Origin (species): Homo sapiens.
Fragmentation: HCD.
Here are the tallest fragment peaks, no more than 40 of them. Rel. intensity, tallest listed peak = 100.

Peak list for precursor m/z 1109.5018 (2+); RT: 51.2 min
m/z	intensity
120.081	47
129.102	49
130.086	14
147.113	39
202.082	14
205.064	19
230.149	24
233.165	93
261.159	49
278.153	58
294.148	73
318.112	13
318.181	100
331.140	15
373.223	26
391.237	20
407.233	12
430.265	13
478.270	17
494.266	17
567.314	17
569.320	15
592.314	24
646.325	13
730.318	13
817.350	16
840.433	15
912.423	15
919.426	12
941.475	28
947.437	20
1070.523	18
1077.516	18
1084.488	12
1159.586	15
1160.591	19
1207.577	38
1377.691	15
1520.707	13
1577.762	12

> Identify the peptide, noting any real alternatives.
FLGM(ox)ESC(cam)GIHETTFNSIMK
Reliability: confident, 99%

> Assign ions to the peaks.
120.081 imm. F; 129.102 y1-18; 130.086 y1-17; 147.113 y1; 202.082 NS internal; 205.064 GM(ox) internal; 233.165 a2; 261.159 b2; 278.153 y2; 318.181 b3; 391.237 y3; 478.270 y4; 592.314 y5; 840.433 y7; 941.475 y8; 1070.523 y9; 1084.488 b10-64; 1207.577 y10; 1377.691 y12

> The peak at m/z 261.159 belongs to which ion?
The ion b2 gives the peak at m/z 261.159; it corresponds to the first 2 residues (FL), charge 1+.

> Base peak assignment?
Ion: b3. m/z: 318.181. Corresponds to the first 3 residues (FLG), charge 1+.

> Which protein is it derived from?
Actin, cytoplasmic 2 (ACTG1, P63261), residues 266 to 284 (shared; other genes: 5).

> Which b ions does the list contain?
b2 and b3.